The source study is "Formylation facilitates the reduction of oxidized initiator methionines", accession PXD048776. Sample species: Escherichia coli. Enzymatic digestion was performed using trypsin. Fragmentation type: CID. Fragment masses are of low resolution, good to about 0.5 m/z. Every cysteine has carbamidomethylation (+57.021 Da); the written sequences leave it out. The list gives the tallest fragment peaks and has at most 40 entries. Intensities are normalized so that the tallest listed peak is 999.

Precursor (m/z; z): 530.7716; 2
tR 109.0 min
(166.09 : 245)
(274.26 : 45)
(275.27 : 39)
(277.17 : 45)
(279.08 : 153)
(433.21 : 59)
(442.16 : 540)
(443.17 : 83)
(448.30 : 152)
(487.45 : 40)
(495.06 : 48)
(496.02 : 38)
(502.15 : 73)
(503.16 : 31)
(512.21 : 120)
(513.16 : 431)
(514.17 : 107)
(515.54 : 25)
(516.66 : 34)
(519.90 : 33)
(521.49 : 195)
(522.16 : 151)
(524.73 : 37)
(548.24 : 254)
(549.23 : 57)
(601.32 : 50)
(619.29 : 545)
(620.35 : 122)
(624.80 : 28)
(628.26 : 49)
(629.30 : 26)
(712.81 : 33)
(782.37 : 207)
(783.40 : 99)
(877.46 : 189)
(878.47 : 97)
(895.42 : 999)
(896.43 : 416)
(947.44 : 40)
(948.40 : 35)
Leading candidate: FTIADAYLF (0.99)
Modifications: none | Elemental formula: C53H73N9O14 | Explained intensity: 82% | Backbone bonds with an ion: 5 of 8 | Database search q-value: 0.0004 | Protein match: Glutathione S-transferase GstA (gstA, P0A9D3) | Termini: one end was not made by the enzyme
Assignments:
- y1 +F, 166.09
- y2 +L, 279.08
- y3 +Y, 442.16
- y4 +A, 513.16
- y5 +D, 628.26
- b4, 433.21
- b5 +D, 548.24
- b6 +A, 619.29
- b7 +Y, 782.37
- b8 +L, 895.42
- b6-18, 601.32
- b8-18, 877.46
- parent-18^2, 521.49
- y3 isotope, 443.17
- y4 isotope, 514.17
- b5 isotope, 549.23
- b6 isotope, 620.35
- y5 isotope, 629.30
- b7 isotope, 783.40
- b8-18 isotope, 878.47
- b8 isotope, 896.43